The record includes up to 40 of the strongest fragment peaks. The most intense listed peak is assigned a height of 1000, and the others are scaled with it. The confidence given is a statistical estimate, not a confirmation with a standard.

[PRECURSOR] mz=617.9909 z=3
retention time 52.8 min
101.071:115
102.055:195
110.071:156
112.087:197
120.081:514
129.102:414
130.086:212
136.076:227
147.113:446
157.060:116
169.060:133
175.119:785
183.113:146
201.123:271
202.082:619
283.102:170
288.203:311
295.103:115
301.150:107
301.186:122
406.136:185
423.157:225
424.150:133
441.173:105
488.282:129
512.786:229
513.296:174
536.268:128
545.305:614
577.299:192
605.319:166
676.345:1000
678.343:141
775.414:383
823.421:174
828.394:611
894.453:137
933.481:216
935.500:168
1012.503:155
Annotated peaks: 175.12: y_1, 512.79: y_8++, 202.08: b_2, 301.15: b_3, 828.39: b_7, 605.32: y_4-NH3, 676.35: y_5-NH3, 823.42: y_6-NH3, 894.45: y_7-NH3, 101.07: immonium Q, 112.09: immonium R-NH3, 120.08: immonium F, 136.08: immonium Y
Assignment: SNVQRQDIAFAYQRR
ID confidence: high
Molecular formula: C79H126N28O24
Calculated mass: 1850.9500 Da
Precursor mass error: +0.5 ppm
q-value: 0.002
Protein match: Annexin A2 (Anxa2, P07356)
Position in protein: 64-78
Organism: Mus musculus
Residues whose order the peaks leave open: S1-N2, Q4-D7, I8-R14

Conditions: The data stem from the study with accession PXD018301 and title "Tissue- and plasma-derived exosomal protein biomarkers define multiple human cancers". The study covers Homo sapiens and Mus musculus. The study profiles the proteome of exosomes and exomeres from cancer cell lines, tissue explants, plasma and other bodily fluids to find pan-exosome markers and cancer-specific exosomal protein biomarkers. The sample: strain: Pan02 (pancreatic cancer cell line); material: exosomes from cell culture supernatant; extract: sequential ultracentrifugation, tryptic digest. Peptides were generated by digestion with trypsin. Fragmentation method: HCD.